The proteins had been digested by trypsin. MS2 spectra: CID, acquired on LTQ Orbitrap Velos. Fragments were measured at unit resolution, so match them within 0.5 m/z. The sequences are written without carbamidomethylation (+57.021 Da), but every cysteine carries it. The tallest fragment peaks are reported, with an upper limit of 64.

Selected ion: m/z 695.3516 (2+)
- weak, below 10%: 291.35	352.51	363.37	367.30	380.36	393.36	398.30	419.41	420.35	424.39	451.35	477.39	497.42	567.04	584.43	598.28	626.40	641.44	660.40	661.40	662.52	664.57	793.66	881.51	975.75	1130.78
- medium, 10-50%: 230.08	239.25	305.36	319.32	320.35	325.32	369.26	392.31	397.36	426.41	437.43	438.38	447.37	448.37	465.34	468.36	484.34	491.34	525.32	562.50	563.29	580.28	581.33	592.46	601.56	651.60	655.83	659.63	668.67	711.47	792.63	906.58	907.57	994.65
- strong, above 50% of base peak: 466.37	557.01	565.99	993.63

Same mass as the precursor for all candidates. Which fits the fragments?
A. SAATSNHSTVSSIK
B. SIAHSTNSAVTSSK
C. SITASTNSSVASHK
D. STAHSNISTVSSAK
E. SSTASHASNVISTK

Answer: D
Matching b and y ions: 4 for A, 8 for B, 2 for C, 16 for D and 3 for E.

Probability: 99%
Annotated peaks: 305.36 = y3, 369.26 = a4, 392.31 = y4, 393.36 = y4 M+1, 397.36 = b4, 466.37 = b5-H2O, 484.34 = b5, 491.34 = y5, 497.42 = y10(2+), 557.01 = y11-H2O(2+), 565.99 = y11(2+), 580.28 = b6-H2O, 592.46 = y6, 598.28 = b6, 601.56 = y12(2+), 711.47 = b7, 792.63 = y8, 793.66 = y8 M+1, 881.51 = b9-H2O, 906.58 = y9, 907.57 = y9 M+1, 993.63 = y10, 994.65 = y10 M+1, 1130.78 = y11